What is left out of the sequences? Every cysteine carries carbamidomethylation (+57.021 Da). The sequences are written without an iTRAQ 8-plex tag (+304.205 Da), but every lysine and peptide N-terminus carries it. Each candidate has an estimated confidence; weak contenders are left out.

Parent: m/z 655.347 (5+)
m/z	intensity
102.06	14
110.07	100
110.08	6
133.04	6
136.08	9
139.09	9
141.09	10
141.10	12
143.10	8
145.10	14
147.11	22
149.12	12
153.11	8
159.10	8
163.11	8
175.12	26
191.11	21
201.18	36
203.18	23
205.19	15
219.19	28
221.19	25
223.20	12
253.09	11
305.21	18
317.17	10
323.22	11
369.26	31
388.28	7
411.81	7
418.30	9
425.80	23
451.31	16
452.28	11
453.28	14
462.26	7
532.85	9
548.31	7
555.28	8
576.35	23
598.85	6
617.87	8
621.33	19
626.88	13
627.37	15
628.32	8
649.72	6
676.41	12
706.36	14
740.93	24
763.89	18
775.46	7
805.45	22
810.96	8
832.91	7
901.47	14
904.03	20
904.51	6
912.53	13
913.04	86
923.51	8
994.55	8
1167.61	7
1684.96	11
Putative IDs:
#1 KIWDTVEEHDVGCTAGSGKDR (firm)
Chemical formula: C119[13C]21H226N39[15N]3O45S; Explained intensity: 39%; Precursor neutral mass: 3271.699 Da; Residues whose order the peaks leave open: W3-D4, H9-D10, V11-G12, G16-D20
Explained peaks:
| m/z | ion |
|---|---|
| 175.12 | y_1+ |
| 923.51 | y_6+ |
| 462.26 | y_6++ |
| 994.55 | y_7+ |
| 548.31 | y_8++ |
| 628.32 | y_9++ |
| 706.36 | y_11++ |
| 555.28 | y_13+++ |
| 369.26 | b_1++ |
| 425.80 | b_2++ |
| 576.35 | b_4++ |
| 626.88 | b_5++ |
| 676.41 | b_6++ |
| 740.93 | b_7++ |
| 805.45 | b_8++ |
| 621.33 | b_10+++ |
| 617.87 | b_5-H2O++ |
| 102.06 | imm E |
| 110.07 | imm H |
| 133.04 | imm C(cam) |
| 305.21 | whole tag |

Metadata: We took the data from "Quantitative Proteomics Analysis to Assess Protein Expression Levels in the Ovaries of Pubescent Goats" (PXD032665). The analysed material came from Capra hircus. Conditions of this sample: strain: Anhui white goat; material: ovary; itraq mix: prepubertal and pubertal ovaries. Protein cleavage by trypsin. MS instrument: Q Exactive HF.